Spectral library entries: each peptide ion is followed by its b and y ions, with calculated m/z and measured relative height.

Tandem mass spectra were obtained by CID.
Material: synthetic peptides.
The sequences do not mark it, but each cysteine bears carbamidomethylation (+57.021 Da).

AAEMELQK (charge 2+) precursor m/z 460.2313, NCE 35
- 143.0815:20% b2
- 147.1128:9% y1
- 259.1526:1% y4++
- 272.1241:15% b3
- 275.1714:7% y2
- 324.6729:1% y5++
- 388.2554:12% y3
- 389.1942:46% y6++
- 403.1646:10% b4
- 424.7128:16% y7++
- 517.2980:22% y4
- 532.2072:8% b5
- 645.2913:9% b6
- 648.3385:60% y5
- 773.3498:26% b7
- 777.3811:100% y6
- 848.4182:4% y7

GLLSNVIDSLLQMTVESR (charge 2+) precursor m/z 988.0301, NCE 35
- 284.1969:5% b3
- 391.1936:54% y3
- 485.2718:11% b5
- 490.2620:39% y4
- 582.3081:56% y10++
- 584.3402:47% b6
- 591.3097:89% y5
- 696.3636:14% y12++
- 697.4243:32% b7
- 722.3502:82% y6
- 745.8978:12% y13++
- 812.4512:29% b8
- 850.4088:100% y7
- 899.4833:59% b9
- 963.4928:88% y8
- 1012.5673:33% b10
- 1076.5769:24% y9
- 1125.6514:41% b11
- 1163.6089:53% y10
- 1253.7100:28% b12
- 1278.6359:62% y11
- 1384.7505:41% b13
- 1391.7198:92% y12
- 1485.7981:38% b14
- 1490.7883:14% y13
- 1584.8666:23% b15
- 1604.8312:3% y14
- 1713.9092:18% b16
- 1800.9412:8% b17

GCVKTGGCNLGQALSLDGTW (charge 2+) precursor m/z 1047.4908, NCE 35
- 306.1448:1% y2
- 317.1278:3% b3
- 363.1663:2% y3
- 445.2228:2% b4
- 478.1932:6% y4
- 524.2391:1% b10++
- 546.2704:6% b5
- 591.2773:9% y5
- 603.2919:7% b6
- 652.2977:2% b13++
- 660.3134:24% b7
- 678.3093:28% y6
- 708.8398:4% b14++
- 752.3558:4% b15++
- 791.3934:20% y7
- 808.8978:6% b16++
- 820.3440:9% b8
- 862.4305:17% y8
- 889.4305:9% y17++
- 894.9220:5% b18++
- 934.3870:12% b9
- 938.9647:9% y18++
- 945.4459:35% b19++
- 990.4891:10% y9
- 1018.9800:2% y19++
- 1047.4711:1% b10
- 1047.5105:1% y10
- 1104.4924:13% b11
- 1160.5946:7% y11
- 1232.5510:47% b12
- 1274.6376:5% y12
- 1303.5881:38% b13
- 1416.6722:100% b14
- 1434.6682:3% y13
- 1491.6897:4% y14
- 1503.7042:28% b15
- 1548.7111:7% y15
- 1616.7883:30% b16
- 1649.7588:11% y16
- 1731.8153:8% b17
- 1777.8538:3% y17
- 1788.8367:2% b18
- 1876.9221:1% y18
- 1889.8844:1% b19

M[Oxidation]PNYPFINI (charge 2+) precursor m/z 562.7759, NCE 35
- 245.0954:2% b2
- 246.1448:47% y2
- 359.1384:11% b3
- 359.2289:11% y3
- 506.2973:11% y4
- 522.2017:32% b4
- 603.3501:24% y5
- 619.2545:2% b5
- 766.3229:42% b6
- 766.4134:42% y6
- 879.4069:100% b7
- 880.4564:38% y7
- 977.5091:1% y8
- 993.4499:50% b8

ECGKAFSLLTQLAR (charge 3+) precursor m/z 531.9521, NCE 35
- 175.1190:5% y1
- 180.1237:1% y3++
- 238.1021:1% b4++
- 244.1530:3% y4++
- 246.1561:15% y2
- 273.6207:1% b5++
- 290.0805:2% b2
- 347.1020:1% b3
- 347.1549:1% b6++
- 359.2401:27% y3
- 390.6709:1% b7++
- 447.2129:6% b8++
- 451.2769:2% y8++
- 475.1969:2% b4
- 487.2987:45% y4
- 554.2788:5% b10++
- 560.3297:1% y10++
- 588.3464:100% y5
- 618.3081:4% b11++
- 624.3771:1% y11++
- 652.8879:9% y12++
- 693.3025:2% b6
- 701.4304:29% y6
- 710.3687:6% b13++
- 732.9032:1% y13++
- 780.3345:2% b7
- 814.5145:1% y7
- 893.4186:7% b8
- 901.5466:1% y8
- 1006.5026:3% b9
- 1048.6150:1% y9
- 1107.5503:1% b10
- 1119.6521:1% y10
- 1235.6089:1% b11
- 1348.6930:1% b12

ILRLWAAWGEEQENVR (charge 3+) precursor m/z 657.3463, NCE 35
- 192.1419:1% b3++
- 194.6188:1% y3++
- 227.1754:2% b2
- 259.1401:2% y4++
- 274.1874:18% y2
- 323.1694:6% y5++
- 341.7236:2% b5++
- 377.2421:1% b6++
- 383.2765:5% b3
- 388.2303:42% y3
- 412.7607:7% b7++
- 452.2120:6% y7++
- 480.7227:34% y8++
- 496.3606:7% b4
- 505.8004:67% b8++
- 517.2729:54% y4
- 534.3111:35% b9++
- 573.7623:100% y9++
- 598.8324:62% b10++
- 609.2809:23% y10++
- 644.7994:9% y11++
- 645.3315:82% y5
- 663.3537:7% b11++
- 682.4399:21% b5
- 727.3830:45% b12++
- 737.8391:7% y12++
- 753.4770:27% b6
- 774.3741:61% y6
- 791.9042:48% b13++
- 794.3812:4% y13++
- 824.5141:99% b7
- 848.9257:31% b14++
- 872.4317:10% y14++
- 898.4600:97% b15++
- 903.4166:33% y7
- 928.9738:2% y15++
- 960.4381:84% y8
- 1010.5934:61% b8
- 1067.6149:15% b9
- 1146.5175:12% y9
- 1196.6575:12% b10
- 1217.5546:1% y10
- 1288.5917:1% y11
- 1325.7001:4% b11
- 1453.7587:1% b12

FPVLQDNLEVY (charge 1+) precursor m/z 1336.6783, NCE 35
- 410.1922:1% y3
- 457.2809:3% b4
- 523.2762:1% y4
- 585.3395:12% b5
- 637.3192:1% y5
- 700.3665:20% b6
- 752.3461:3% y6
- 814.4094:9% b7
- 880.4047:3% y7
- 927.4935:18% b8
- 993.4888:8% y8
- 1056.5360:49% b9
- 1092.5571:2% y9
- 1155.6045:100% b10
- 1189.6100:2% y10

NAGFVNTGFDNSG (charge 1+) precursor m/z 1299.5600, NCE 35
- 390.1772:1% b4
- 392.1412:1% y4
- 489.2456:7% b5
- 539.2096:1% y5
- 596.2311:13% y6
- 603.2885:11% b6
- 697.2787:54% y7
- 704.3362:23% b7
- 761.3577:3% b8
- 811.3217:100% y8
- 908.4261:27% b9
- 910.3901:40% y9
- 1023.4531:76% b10
- 1057.4585:17% y10
- 1114.4800:73% y11
- 1137.4960:59% b11
- 1185.5171:33% y12
- 1224.5280:76% b12

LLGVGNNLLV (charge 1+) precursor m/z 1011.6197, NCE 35
- 284.1969:1% b3
- 344.2544:1% y3
- 383.2653:1% b4
- 440.2867:1% b5
- 458.2973:1% y4
- 554.3297:5% b6
- 572.3402:2% y5
- 629.3617:10% y6
- 668.3726:17% b7
- 728.4301:12% y7
- 781.4567:59% b8
- 785.4516:72% y8
- 894.5407:100% b9
- 898.5356:5% y9

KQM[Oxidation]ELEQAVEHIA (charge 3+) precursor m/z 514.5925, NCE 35
- 203.1390:5% y2
- 235.1239:1% y4++
- 257.1608:2% b2
- 267.1230:2% b4++
- 284.6581:7% y5++
- 320.1767:4% y6++
- 323.6651:3% b5++
- 340.1979:4% y3
- 384.2060:17% y7++
- 388.1864:16% b6++
- 404.1962:4% b3
- 452.2157:26% b7++
- 469.2405:33% y4
- 487.7342:38% b8++
- 505.2693:100% y9++
- 533.2388:4% b4
- 537.2684:21% b9++
- 568.3090:40% y5
- 569.7906:12% y10++
- 601.7897:9% b10++
- 639.3461:22% y6
- 643.3083:5% y11++
- 646.3229:14% b5
- 670.3192:40% b11++
- 707.3376:31% y12++
- 726.8612:37% b12++
- 767.4046:9% y7
- 775.3655:12% b6
- 896.4472:3% y8
- 903.4241:2% b7
- 974.4612:2% b8
- 1202.5721:1% b10

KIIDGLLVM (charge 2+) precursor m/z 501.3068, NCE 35
- 150.0583:16% y1
- 235.6523:1% b4++
- 242.1863:1% b2
- 249.1267:22% y2
- 264.1630:1% b5++
- 320.7050:1% b6++
- 355.2704:11% b3
- 362.2108:7% y3
- 377.2471:7% b7++
- 426.7813:53% b8++
- 470.2973:6% b4
- 475.2949:1% y4
- 527.3188:1% b5
- 532.3163:2% y5
- 640.4028:19% b6
- 647.3433:9% y6
- 753.4869:64% b7
- 760.4274:2% y7
- 852.5553:100% b8
- 873.5114:1% y8

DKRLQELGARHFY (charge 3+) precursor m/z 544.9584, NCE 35
- 182.0812:11% y1
- 200.6188:1% b3++
- 233.6079:1% y3++
- 244.1292:2% b2
- 257.1608:1% b4++
- 321.1901:5% b5++
- 329.1496:32% y2
- 347.1770:2% y5++
- 375.6877:12% y6++
- 385.7114:7% b6++
- 400.2303:4% b3
- 432.2298:53% y7++
- 442.2534:29% b7++
- 466.2085:12% y3
- 470.7642:9% b8++
- 496.7511:7% y8++
- 506.2827:6% b9++
- 513.3143:8% b4
- 560.7803:2% y9++
- 584.3333:28% b10++
- 617.3224:5% y10++
- 622.3096:16% y4
- 641.3729:13% b5
- 652.8627:100% b11++
- 693.3467:12% y5
- 695.3729:34% y11++
- 726.3969:65% b12++
- 750.3682:76% y6
- 759.4204:1% y12++
- 770.4155:24% b6
- 863.4523:11% y7
- 883.4996:2% b7
- 940.5211:1% b8
- 992.4948:4% y8
- 1011.5582:1% b9
- 1167.6593:1% b10